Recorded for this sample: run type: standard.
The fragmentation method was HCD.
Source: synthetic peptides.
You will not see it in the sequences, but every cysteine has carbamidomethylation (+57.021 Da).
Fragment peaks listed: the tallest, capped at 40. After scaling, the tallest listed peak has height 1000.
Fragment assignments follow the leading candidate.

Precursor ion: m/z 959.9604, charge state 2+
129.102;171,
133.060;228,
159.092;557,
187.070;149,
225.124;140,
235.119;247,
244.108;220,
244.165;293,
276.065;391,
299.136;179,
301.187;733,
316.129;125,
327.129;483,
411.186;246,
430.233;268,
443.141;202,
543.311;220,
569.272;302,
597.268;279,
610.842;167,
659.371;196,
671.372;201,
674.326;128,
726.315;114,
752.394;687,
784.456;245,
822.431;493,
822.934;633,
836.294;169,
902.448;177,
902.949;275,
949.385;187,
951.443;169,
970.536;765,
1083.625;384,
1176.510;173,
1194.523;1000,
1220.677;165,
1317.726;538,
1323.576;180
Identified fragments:
- 970.536: y8
- 301.187: y3
- 822.934: y14^2+ 13C
- 159.092: imm. W
- 1317.726: y11
- 822.431: y14^2+
- 327.129: internal PDN
- 276.065: b2
- 1083.625: y9
- 244.165: y2
- 902.949: y15^2+ 13C
- 430.233: y4
- 235.119: internal PH
- 784.456: y7
- 543.311: y5
- 671.372: y6
- 659.371: y11^2+
- 949.385: b8
- 902.448: y15^2+
- 129.102: y1-18
- 836.294: b7
- 951.443: precursor-17^2+
- 610.842: y10^2+
- 1220.677: y10
- 187.070: internal EG
- 674.326: internal PDNPHI
Leading candidate: DCPDNPHIWLQLEGPK, 0.99
PTMs: only the fixed ones | Chemical formula: C85H127N23O26S | Precursor mass error: +1.0 ppm | Explained intensity: 67% | Observed mass: 1917.906 Da